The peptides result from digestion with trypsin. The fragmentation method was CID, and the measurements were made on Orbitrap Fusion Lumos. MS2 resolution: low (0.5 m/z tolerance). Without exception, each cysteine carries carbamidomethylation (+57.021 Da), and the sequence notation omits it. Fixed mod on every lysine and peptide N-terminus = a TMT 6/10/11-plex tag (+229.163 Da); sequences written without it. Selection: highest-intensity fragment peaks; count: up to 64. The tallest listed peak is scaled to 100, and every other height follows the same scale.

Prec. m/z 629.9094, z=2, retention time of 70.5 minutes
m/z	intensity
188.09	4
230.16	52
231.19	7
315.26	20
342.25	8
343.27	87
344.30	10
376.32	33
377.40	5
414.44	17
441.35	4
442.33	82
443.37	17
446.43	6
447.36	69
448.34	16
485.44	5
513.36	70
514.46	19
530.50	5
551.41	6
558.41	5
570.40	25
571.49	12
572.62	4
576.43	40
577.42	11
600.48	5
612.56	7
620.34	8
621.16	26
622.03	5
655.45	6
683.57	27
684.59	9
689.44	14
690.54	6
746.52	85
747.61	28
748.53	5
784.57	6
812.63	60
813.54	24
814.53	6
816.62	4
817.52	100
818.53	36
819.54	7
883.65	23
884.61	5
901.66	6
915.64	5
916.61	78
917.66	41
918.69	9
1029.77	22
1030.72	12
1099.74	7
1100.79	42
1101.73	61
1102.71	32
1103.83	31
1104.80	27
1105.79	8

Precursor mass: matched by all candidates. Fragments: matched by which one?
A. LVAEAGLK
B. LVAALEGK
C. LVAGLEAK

Pick C, LVAGLEAK. In terms of matched b and y ions, the counts are 8 for A, 8 for B and 14 for C.

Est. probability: 0.99
Marked peaks: a1 = 315.26, b1 = 343.27, y1 = 376.32, y1 isotope = 377.40, a2 = 414.44, b2 = 442.33, b2 isotope = 443.37, y2 = 447.36, y2 isotope = 448.34, a3 = 485.44, b3 = 513.36, b3 isotope = 514.46, y3-H2O = 558.41, b4 = 570.40, b4 isotope = 571.49, y3 = 576.43, y3 isotope = 577.42, precursor-H2O²⁺ = 621.16, a5 = 655.45, b5 = 683.57, b5 isotope = 684.59, y4 = 689.44, y4 isotope = 690.54, y5 = 746.52, y5 isotope = 747.61, a6 = 784.57, b6 = 812.63, b6 isotope = 813.54, y6 = 817.52, y6 isotope = 818.53, b7 = 883.65, b7 isotope = 884.61, y7 = 916.61, y7 isotope = 917.66